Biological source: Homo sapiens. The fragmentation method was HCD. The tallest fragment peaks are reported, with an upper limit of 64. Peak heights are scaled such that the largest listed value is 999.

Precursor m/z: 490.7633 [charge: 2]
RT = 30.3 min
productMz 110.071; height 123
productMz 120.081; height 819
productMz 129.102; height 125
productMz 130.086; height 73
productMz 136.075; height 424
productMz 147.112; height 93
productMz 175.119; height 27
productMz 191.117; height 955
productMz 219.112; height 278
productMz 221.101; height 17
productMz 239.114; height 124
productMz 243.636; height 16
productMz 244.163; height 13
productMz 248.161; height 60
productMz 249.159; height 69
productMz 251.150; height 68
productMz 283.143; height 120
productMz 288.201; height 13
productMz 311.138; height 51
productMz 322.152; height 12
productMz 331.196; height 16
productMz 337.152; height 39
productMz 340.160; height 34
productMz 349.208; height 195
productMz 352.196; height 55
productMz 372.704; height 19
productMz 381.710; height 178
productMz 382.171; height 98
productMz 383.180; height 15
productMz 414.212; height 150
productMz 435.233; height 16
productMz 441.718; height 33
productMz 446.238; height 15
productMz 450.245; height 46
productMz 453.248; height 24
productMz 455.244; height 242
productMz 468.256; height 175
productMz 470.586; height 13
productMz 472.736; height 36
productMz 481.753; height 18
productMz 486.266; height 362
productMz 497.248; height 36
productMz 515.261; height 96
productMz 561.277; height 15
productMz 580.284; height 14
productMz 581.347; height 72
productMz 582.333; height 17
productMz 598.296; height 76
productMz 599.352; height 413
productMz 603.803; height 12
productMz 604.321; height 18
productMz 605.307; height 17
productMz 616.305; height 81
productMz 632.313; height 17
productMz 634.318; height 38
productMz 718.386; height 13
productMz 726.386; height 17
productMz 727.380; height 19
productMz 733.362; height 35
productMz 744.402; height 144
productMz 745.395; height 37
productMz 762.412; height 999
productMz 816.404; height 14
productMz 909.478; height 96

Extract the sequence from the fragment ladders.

The precursor has m/z 490.7633 and charge 2+, which gives a neutral mass of 979.512 Da.

From a start of water plus a proton (19.018), the y ions read from the C-terminal end:
y1 147.112: +128.094 = K
y2 248.161: +101.049 = T
y3 349.208: +101.047 = T
y4 486.266: +137.058 = H
y5 599.352: +113.086 = L/I
y6 762.412: +163.060 = Y
y7 909.478: +147.066 = F
Last y ion to whole peptide (MH+): 71.04 = A

b fragments, read from the N-terminus, starting with one proton (1.007):
b2 219.112: +218.105 = perhaps A + F (order unknown)
b3 382.171: +163.059 = Y
b5 632.313: +250.142 = perhaps H + L/I (order unknown)
b6 733.362: +101.049 = T
Last b ion to whole peptide (MH+, less water): 229.15 = perhaps K + T (order unknown)

We match the spectrum to AFYLHTTK, calculated mass 979.513 Da. The mass differences alone cannot distinguish L from I.

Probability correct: 0.99
Ion assignments:
147.112 y1
248.161 y2
349.208 y3
486.266 y4
243.636 y4^2
599.352 y5
762.412 y6
381.710 y6^2
909.478 y7
455.244 y7^2
219.112 b2
382.171 b3
632.313 b5
733.362 b6
129.102 y1-H2O
130.086 y1-NH3
331.196 y3-H2O
468.256 y4-H2O
581.347 y5-H2O
744.402 y6-H2O
745.395 y6-NH3
372.704 y6-H2O^2
446.238 y7-H2O^2
816.404 b7-H2O
191.117 a2
604.321 a5
481.753 precursor-H2O^2
221.101 internal HT-H2O
239.114 internal HT
251.150 internal LH
283.143 internal FY-CO
311.138 internal FY
322.152 internal HTT-H2O
340.160 internal HTT
352.196 internal LHT
414.212 internal YLH
453.248 internal LHTT
515.261 internal YLHT
561.277 internal FYLH
110.071 imm H
120.081 imm F
136.075 imm Y